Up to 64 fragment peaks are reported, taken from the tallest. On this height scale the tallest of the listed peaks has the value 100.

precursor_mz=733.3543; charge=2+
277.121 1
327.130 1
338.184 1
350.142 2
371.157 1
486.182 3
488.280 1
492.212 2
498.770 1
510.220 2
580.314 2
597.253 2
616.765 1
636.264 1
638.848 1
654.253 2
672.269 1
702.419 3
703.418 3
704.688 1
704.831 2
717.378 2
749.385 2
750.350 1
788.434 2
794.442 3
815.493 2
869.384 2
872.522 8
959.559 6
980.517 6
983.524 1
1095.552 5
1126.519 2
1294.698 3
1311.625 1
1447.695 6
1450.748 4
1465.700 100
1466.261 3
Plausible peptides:
- GPDTDWK[hydroxyisobutyryl]ELYR, probability 0.40
Fragment assignments:
277.121 1 unknown
327.130 1 unknown
338.184 1 y2
350.142 2 unknown
371.157 1 b4
486.182 3 b5
488.280 1 unknown
492.212 2 unknown
498.770 1 unknown
510.220 2 unknown
580.314 2 y4
597.253 2 unknown
616.765 1 unknown
636.264 1 unknown
638.848 1 unknown
654.253 2 b6-H2O
672.269 1 b6
702.419 3 unknown
703.418 3 unknown
704.688 1 unknown
704.831 2 y10(2+)
717.378 2 unknown
749.385 2 unknown
750.350 1 unknown
788.434 2 unknown
794.442 3 y5
815.493 2 unknown
869.384 2 b7-NH3
872.522 8 unknown
959.559 6 unknown
980.517 6 y6
983.524 1 unknown
1095.552 5 y7
1126.519 2 unknown
1294.698 3 unknown
1311.625 1 y9
1447.695 6 unknown
1450.748 4 unknown
1465.700 100 parent
1466.261 3 unknown

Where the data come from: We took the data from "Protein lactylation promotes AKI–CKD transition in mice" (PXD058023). Sampled organism(s): Mus musculus. The sample: material: kidney. For digestion, trypsin was used. The instrument was timsTOF Pro. Note that fragments of known charge are reported as if singly charged.